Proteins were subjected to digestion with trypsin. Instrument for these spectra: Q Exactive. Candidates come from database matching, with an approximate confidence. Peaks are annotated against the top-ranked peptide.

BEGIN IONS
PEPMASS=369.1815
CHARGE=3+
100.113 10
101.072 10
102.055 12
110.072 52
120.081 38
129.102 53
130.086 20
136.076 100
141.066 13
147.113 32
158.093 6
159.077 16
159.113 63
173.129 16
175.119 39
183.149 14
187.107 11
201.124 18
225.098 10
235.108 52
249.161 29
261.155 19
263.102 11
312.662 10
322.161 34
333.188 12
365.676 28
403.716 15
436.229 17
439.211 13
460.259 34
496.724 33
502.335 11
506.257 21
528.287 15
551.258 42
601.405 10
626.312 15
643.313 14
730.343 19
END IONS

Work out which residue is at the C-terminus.
Lysine (K)

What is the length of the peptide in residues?
Residues: 10.

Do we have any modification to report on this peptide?
None to report.

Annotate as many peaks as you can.
147.113: y_1 +K
506.257: y_5
643.313: y_6 +H
322.161: y_6^2+
730.343: y_7 +S
365.676: y_7^2+
439.211: y_8^2+ +F
496.724: y_9^2+ +D
129.102: y_1-H2O
130.086: y_1-NH3
201.124: a_2
110.072: immonium H
120.081: immonium F

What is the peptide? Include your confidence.
IDFSHANSSK (confidence 99%)

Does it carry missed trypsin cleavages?
Count: 0.

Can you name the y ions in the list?
y1, y5, y6, y7, y8 and y9.

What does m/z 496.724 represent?
Ion y_9^2+ is the peak at m/z 496.724: the last 9 residues (DFSHANSSK), charge 2+.